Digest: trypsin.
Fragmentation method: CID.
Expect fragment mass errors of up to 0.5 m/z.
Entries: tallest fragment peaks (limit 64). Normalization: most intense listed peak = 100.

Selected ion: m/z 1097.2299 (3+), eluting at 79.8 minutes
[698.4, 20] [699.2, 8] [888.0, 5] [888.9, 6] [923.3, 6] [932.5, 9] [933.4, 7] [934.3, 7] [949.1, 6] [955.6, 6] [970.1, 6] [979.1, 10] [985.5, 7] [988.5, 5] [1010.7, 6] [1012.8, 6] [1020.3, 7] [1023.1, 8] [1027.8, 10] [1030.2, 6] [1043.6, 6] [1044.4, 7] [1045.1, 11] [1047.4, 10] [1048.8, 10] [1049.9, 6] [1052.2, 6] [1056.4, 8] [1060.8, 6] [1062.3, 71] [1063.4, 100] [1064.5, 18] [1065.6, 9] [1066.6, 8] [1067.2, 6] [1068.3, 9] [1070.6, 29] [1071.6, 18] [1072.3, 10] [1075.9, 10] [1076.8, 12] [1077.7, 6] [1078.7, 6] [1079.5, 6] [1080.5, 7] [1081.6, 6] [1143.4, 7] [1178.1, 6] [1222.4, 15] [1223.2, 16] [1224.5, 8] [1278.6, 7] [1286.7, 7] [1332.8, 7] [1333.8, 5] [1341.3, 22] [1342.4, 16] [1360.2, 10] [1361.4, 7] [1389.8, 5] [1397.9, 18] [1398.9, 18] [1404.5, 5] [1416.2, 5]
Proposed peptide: [-17.0265]-QAEAILSNQEYTLAHLEPPDSLAAAEAGIRK [90%]
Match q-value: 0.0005
Observed mass: 3288.668 Da
Annotation: 698.4 y14^2+; 888.0 y17^2+; 932.5 y26^3+; 1045.1 b19^2+; 1048.8 b30^3+; 1341.3 y25^2+; 1397.9 y26^2+